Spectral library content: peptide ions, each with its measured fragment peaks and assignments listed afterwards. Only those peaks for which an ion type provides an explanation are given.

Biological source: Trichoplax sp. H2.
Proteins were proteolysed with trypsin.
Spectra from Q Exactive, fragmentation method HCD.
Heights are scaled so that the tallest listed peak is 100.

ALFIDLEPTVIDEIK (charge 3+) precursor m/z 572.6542
120.081 100 F immonium
129.102 16 y1-H2O
130.086 8 y1-NH3
147.112 12 y1
157.133 91 a2
185.128 40 b2
199.107 13 int PT
201.123 39 int TV
229.117 33 int ID
233.164 55 int LF-CO
260.195 9 y2
261.158 11 int LF
332.196 29 b3
358.160 33 int DLE
376.187 34 int FID
457.764 27 y8²⁺
504.264 11 y4
560.307 10 b5
617.349 39 y5
716.414 32 y6
817.468 15 y7
896.506 32 y8-H2O
914.515 38 y8
Estimated confidence: 99%

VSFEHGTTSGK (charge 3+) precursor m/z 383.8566
84.045 16 E-H2O immonium
84.081 100 K-NH3 immonium
102.056 6 E immonium
110.072 80 H immonium
120.081 33 F immonium
129.102 88 y1-H2O
130.086 30 y1-NH3
147.113 33 y1
159.112 18 a2
186.123 6 y2-H2O
187.107 18 b2
204.134 7 y2
344.174 35 y7²⁺
399.689 5 y8-H2O²⁺
525.744 15 y10²⁺
550.284 19 y6
687.338 27 y7
816.384 5 y8
Estimated confidence: 99%